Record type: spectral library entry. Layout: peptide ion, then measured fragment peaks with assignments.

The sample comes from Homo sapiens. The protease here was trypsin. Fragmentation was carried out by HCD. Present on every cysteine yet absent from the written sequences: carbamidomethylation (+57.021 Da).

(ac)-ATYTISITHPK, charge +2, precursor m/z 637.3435
(896.5198) 100 y8
(682.3878) 89 y6
(215.1024) 67 b2
(1059.5819) 65 y9
(197.0921) 64 b2-H2O
(136.0757) 63 Imm-Y
(795.4744) 60 y7
(187.1078) 55 a2
(244.1654) 41 y2
(627.3608) 37
(237.1239) 32 int TY-CO
(360.1551) 32 b3-H2O
(461.2029) 32 b4-H2O
(568.3552) 30
(261.1560) 29
(129.1021) 27 y1-H2O
(461.7231) 27
(147.1127) 26 y1
(479.2147) 23 b4
(521.2587) 21
(265.1180) 21 int TY
(535.2601) 21
(381.2241) 20 y3
(110.0713) 19 Imm-H
(883.5192) 19
(686.3653) 18
(169.0969) 17
(101.0704) 17
(653.3693) 15
(1011.6060) 15
(770.4498) 14
(439.2348) 14
(521.7675) 14
(796.4985) 14
(187.1444) 13
(595.3638) 13
(619.3525) 13
(482.2769) 12 y4
(449.2185) 12
(1160.6746) 12
(130.0860) 12 y1-NH3
(378.1692) 11 b3
(782.4153) 11
(120.0807) 11
(175.0870) 11
(782.0854) 11
(389.2187) 10
(884.5455) 10
(247.1064) 10 int TY-H2O
(244.1287) 10
(552.3229) 10
(618.3580) 9
(645.3448) 9
(368.1606) 9
(625.3804) 9
(782.7537) 9
(532.2650) 9
(309.1758) 8
(592.3140) 8
(621.1196) 8
(480.2254) 8
(239.1131) 8 int TH
(574.2927) 8 b5-H2O
(569.3655) 8
Confidence: firm

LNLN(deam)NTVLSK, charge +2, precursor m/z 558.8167
(86.0970) 100 Imm-L/I
(228.1343) 30 b2
(137.1163) 15
(183.1130) 12 int TV-H2O
(200.1397) 12 a2
(776.4142) 10 y7
(211.1079) 9 b2-NH3
(129.1023) 9 y1-H2O
(147.1129) 9 y1
(90.0951) 9
(234.1454) 9 y2
(136.0759) 9
(226.1640) 8
(889.4949) 7 y8
(438.2453) 7
(272.1770) 6
(347.2285) 6 y3
(120.0810) 6
(201.1232) 6 int TV
(187.1443) 6
(110.0717) 6
(213.0864) 6
(173.1284) 5 int TV-CO
(143.1180) 5
(84.0814) 5 Imm-K-NH3
(159.0916) 5
(816.3863) 5
(181.1388) 4
(84.0450) 4
(101.0717) 4
(155.1273) 4
(300.1565) 3
(255.1492) 3
(141.1024) 3
(547.3453) 3 y5
(88.0398) 3
(313.1148) 3
(650.3266) 3
(221.1278) 3
(185.0554) 3
(130.0864) 3 y1-NH3
(87.0559) 3 Imm-N
(159.0764) 3
(137.1039) 3
(211.1445) 2
(706.3333) 2
(661.3896) 2 y6
(170.0596) 2
(412.1821) 2
(296.1970) 2
(187.0870) 2
(185.0914) 2
(171.1127) 2
(229.1178) 2 int LN(deam)
(102.0557) 2
(227.1023) 2
(199.1078) 2
(217.1368) 2
(175.1191) 2
(284.1249) 2
(653.3282) 2 b6-H2O
(155.1167) 1
(131.0815) 1
(215.1398) 1
Confidence: good
Other contenders: LNLNN(deam)TVLSK [speculative]

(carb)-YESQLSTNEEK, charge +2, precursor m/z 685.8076
(707.3196) 100 y6
(179.0813) 91 a1
(207.0763) 88 b1
(820.4042) 71 y7
(643.4135) 67
(1035.4945) 61 y9
(336.1186) 44 b2
(136.0757) 41 Imm-Y
(341.2185) 35
(293.1129) 34
(228.1337) 30
(1164.5372) 28 y10
(216.0976) 20 int SQ
(346.2088) 20
(620.2896) 20 y5
(265.1179) 19
(669.3908) 18
(147.1128) 17 y1
(110.0717) 17
(948.4617) 17 y8
(359.0282) 16
(423.1503) 16 b3
(430.0889) 16
(329.1823) 15 int SQL
(327.1300) 15 int ESQ-H2O
(664.2956) 15 b5
(519.2402) 14 y4
(129.1022) 14 y1-H2O
(230.1131) 13
(931.4438) 13 y8-NH3
(429.0868) 13
(469.2766) 13
(276.1551) 11 y2
(345.1403) 11 int ESQ
(533.1996) 11 b4-H2O
(551.2086) 11 b4
(355.0697) 10
(572.3809) 10
(679.6662) 10
(405.1423) 10 b3-H2O
(251.1488) 9
(540.3116) 9
(459.3035) 9
(1018.4794) 9
(239.0949) 9
(679.3253) 9
(1251.5381) 9
(508.2064) 8
(655.2973) 8
(431.0865) 8
(666.3924) 8
(679.9926) 8
(218.1494) 8
(1147.5173) 7 y10-NH3
(101.0717) 7 Imm-Q
(130.0867) 7 y1-NH3
(761.3653) 7
(242.1510) 6 int QL
(258.1455) 6 y2-H2O
(490.1958) 6
(1146.5237) 6 y10-H2O
(175.1195) 6
(185.1655) 6
(319.0940) 6
Confidence: firm

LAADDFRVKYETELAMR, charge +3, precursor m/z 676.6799
(277.1187) 100
(962.4316) 67
(157.1338) 66 a2
(185.1286) 53 b2
(776.3532) 52
(922.4552) 47 y15++
(249.1237) 43
(120.0812) 39 Imm-F
(661.3260) 30
(957.9730) 27 y16++
(546.2999) 26
(1075.5203) 24
(771.9057) 20 y12++
(720.3702) 17 y6
(175.1197) 15 y1
(390.2015) 15
(136.0757) 14 Imm-Y
(849.4172) 14 y7
(560.2789) 13
(1012.4835) 13 y8
(886.9395) 12 y14++
(829.9205) 12 y13++ 13C
(489.2336) 12
(215.1398) 11
(829.4232) 9 y13++
(843.3992) 9
(159.0917) 8
(937.4465) 8
(659.3809) 8
(141.1022) 8
(619.3170) 8 y5
(936.4499) 8
(1013.4659) 8
(110.0716) 8
(490.2758) 8 y4
(129.1025) 7
(243.1338) 7
(1109.5428) 7
(147.1129) 7
(272.1761) 7
(300.1709) 7
(102.0554) 7 Imm-E
(377.1950) 7 y3
(949.4530) 7 y16-NH3++
(260.1974) 6
(435.1870) 6
(744.3327) 6
(832.4247) 5
(256.1654) 5 b3
(750.3458) 5
(311.1391) 5
(317.1082) 5
(249.1593) 5
(850.4099) 5
(415.1945) 4
(283.1440) 3
(1016.5486) 3 b9
(878.4362) 3 y14-NH3++
(1108.5278) 3
(115.0866) 3
(229.1191) 3
(186.0906) 3
(240.0975) 3
(199.1805) 3
Confidence: firm